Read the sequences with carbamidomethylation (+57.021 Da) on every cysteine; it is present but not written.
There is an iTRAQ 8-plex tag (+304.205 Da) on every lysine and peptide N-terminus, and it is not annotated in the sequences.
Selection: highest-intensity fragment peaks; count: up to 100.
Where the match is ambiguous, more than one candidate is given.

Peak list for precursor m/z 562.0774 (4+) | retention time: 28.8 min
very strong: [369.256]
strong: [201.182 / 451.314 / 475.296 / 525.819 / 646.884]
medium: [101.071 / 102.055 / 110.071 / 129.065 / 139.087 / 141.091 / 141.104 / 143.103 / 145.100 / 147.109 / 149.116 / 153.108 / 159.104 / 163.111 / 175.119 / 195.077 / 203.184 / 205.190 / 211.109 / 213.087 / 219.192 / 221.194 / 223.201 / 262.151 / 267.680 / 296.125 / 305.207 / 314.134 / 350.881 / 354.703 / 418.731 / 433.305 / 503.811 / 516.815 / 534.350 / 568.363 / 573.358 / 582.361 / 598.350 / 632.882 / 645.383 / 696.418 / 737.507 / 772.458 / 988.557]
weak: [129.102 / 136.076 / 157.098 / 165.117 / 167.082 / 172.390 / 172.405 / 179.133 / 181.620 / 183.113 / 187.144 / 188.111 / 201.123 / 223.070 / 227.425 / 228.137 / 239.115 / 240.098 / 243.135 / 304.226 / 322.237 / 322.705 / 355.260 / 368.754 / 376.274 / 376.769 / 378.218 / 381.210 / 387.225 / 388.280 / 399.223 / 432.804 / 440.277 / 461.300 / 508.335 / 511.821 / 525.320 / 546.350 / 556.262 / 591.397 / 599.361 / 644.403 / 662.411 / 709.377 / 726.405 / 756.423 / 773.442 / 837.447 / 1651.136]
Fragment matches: 451.314: y(1), 598.350: y(2), 726.405: y(3), 737.507: b(1), 369.256: b(1) 2+, 475.296: b(3) 2+, 525.819: b(4) 2+, 582.361: b(5) 2+, 646.884: b(6) 2+, 696.418: b(7) 2+, 433.305: y(1)-H2O, 534.350: y(2)-CH4SO, 662.411: y(3)-CH4SO, 709.377: y(3)-NH3, 837.447: y(4)-NH3, 516.815: b(4)-H2O 2+, 573.358: b(5)-H2O 2+, 314.134: int PDT, 101.071: Imm-Q, 102.055: Imm-E
Plausible peptides:
#1 KPDTIEVQQM(+15.99)K (confident)
Modifications: oxidation on M10
Molecular formula: C77[13C]21H169N24[15N]3O29S
Calculated mass: 2244.2916 Da
Mass error: -4.9 ppm
Bond coverage: 9 of 10
Precursor neutral mass: 2244.280 Da
Order taken from the database: P2-D3

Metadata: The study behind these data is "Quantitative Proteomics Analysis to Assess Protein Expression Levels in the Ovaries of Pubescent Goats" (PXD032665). Sample organism: Capra hircus. Sample conditions: strain: Anhui white goat; material: ovary; itraq mix: prepubertal and pubertal ovaries. Proteolysis was carried out with trypsin. The instrument used was Q Exactive HF.